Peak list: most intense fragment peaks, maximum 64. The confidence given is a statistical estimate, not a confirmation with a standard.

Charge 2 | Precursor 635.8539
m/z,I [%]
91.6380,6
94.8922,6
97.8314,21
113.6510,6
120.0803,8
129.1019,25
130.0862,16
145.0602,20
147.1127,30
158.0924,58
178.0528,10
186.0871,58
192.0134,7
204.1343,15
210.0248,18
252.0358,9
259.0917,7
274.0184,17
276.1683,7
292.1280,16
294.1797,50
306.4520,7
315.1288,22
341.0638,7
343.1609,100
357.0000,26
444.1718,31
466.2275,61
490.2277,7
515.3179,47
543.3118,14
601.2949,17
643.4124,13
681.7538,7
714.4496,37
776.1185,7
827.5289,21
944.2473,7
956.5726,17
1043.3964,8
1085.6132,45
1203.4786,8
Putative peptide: (cam)-GAEELAKPATVK (prob. 55%)
Matched peaks: y1 +K (147.11); y5 (515.32); y6 +K (643.41); y7 +A (714.45); y8 +L (827.53); y9 +E (956.57); y10 +E (1085.61); y10++ (543.31); b2 +(cam)-GA (186.09); b3 +E (315.13); b4 +E (444.17); y1-H2O (129.10); y1-NH3 (130.09); a2 (158.09); int EE (259.09)

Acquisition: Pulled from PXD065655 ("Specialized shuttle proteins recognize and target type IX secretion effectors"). The material is from Flavobacterium johnsoniae. Experimental condition: strain: CJ1827 (streptomycin-resistant derivative of ATCC 17061); material: cell lysate; medium: Casitone Yeast Extract (CYE); extract: anti-GFP co-immunoprecipitation after DSSO cross-linking. Enzymatic digestion was performed using trypsin. Instrument = Q Exactive Plus. Fragment peaks have been charge-reduced to 1+ wherever their charge could be determined.